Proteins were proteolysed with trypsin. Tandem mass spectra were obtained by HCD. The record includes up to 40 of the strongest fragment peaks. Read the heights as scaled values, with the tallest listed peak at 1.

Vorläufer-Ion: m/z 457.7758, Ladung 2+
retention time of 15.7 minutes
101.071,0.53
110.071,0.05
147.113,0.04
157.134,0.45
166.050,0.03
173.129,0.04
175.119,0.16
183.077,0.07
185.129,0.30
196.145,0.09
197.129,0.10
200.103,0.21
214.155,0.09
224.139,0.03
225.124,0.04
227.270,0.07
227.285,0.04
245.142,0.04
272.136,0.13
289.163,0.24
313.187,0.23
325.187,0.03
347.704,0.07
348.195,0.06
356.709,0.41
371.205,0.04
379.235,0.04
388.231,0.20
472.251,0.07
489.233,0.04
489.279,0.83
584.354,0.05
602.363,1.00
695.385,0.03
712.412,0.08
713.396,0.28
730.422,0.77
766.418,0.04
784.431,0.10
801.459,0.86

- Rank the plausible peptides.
  IAQLTVNR 0.99

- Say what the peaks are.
  y1 +R 175.119; y2 +N 289.163; y3 +V 388.231; y4 +T 489.279; y4++ 245.142; y5 +L 602.363; y6 +Q 730.422; y7 +A 801.459; b2 +IA 185.129; b3 +Q 313.187; y2-NH3 272.136; y3-NH3 371.205; y4-NH3 472.251; y5-H2O 584.354; y6-H2O 712.412; y6-NH3 713.396; y6-H2O++ 356.709; y7-NH3 784.431; a2 157.134; int AQ 200.103; imm(Q) 101.071

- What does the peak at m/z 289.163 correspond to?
  What appears at m/z 289.163 is y2, namely the last 2 residues (NR), charge 1+.

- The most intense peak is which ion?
  The ion at m/z 602.363 is y5, corresponding to the last 5 residues (LTVNR), charge 1+.

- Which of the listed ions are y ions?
  y1, y2, y3, y4, y5, y6 and y7.